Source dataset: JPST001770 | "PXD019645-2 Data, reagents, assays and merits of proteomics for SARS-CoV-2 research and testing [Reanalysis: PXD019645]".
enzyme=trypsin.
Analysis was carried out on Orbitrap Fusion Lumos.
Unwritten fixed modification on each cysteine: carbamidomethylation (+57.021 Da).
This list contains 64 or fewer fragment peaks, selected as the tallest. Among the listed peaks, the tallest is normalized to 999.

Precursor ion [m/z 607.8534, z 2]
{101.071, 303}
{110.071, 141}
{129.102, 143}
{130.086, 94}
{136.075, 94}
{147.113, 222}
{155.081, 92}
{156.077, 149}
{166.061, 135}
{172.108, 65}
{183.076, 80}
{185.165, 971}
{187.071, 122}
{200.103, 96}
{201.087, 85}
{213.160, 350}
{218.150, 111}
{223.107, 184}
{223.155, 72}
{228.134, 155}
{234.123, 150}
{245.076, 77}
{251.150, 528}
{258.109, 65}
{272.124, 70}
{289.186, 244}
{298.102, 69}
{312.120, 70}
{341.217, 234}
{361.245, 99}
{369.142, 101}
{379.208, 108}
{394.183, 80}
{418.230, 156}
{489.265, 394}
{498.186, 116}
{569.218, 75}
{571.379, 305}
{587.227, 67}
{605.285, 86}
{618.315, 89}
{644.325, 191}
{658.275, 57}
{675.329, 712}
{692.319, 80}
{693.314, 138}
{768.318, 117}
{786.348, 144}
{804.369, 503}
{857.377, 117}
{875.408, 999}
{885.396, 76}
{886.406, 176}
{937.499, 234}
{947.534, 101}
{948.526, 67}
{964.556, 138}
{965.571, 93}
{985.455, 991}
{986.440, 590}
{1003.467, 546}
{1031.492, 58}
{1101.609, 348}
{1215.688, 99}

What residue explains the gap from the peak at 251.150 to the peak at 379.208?
They sit 128.058 apart, and that matches glutamine (Q) (residue mass 128.059).

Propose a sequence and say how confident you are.
#1 LHQQHPLTLK (0.99)

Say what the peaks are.
y1 at 147.113, y3 at 361.245, y5 at 571.379, y8 at 964.556, y9 at 1101.609, b2 at 251.150, b3 at 379.208, b5 at 644.325, y1-18 at 129.102, y1-17 at 130.086, y8-17 at 947.534, b8-18 at 937.499, a2 at 223.155, int. HQQ at 394.183, imm(Q) at 101.071, imm(H) at 110.071